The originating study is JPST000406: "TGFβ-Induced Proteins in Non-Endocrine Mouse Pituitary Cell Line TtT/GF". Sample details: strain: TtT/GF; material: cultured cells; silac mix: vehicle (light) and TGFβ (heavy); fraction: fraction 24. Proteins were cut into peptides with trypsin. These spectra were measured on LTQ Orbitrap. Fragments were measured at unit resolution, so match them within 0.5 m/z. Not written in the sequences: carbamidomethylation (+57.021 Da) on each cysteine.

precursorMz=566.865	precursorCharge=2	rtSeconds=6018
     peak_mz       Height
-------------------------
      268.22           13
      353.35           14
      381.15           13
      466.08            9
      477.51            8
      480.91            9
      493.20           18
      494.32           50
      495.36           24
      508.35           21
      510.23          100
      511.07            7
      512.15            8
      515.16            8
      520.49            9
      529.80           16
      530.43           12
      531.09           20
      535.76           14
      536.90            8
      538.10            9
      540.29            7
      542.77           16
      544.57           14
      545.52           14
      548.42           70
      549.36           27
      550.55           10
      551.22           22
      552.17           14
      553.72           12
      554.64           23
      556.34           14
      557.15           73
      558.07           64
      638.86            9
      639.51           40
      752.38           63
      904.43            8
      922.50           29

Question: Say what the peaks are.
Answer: 268.22 (b(3)+) | 353.35 (a(4)+) | 381.15 (b(4)+) | 494.32 (b(5)+) | 508.35 (y(4)+) | 510.23 (y(9)++) | 639.51 (y(5)+) | 752.38 (y(6)+) | 904.43 (y(8)-H2O+) | 922.50 (y(8)+)

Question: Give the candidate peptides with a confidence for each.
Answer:
1) LPGLLMTIIR(+6) - firm, 99%

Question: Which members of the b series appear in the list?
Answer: b3, b4 and b5.

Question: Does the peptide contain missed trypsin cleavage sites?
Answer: No.

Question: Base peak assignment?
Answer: m/z 510.23 is assigned as y(9)++, that is, the last 9 residues (PGLLMTIIR), charge 2+.

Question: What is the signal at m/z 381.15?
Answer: The ion b(4)+ accounts for m/z 381.15: the first 4 residues (LPGL), charge 1+.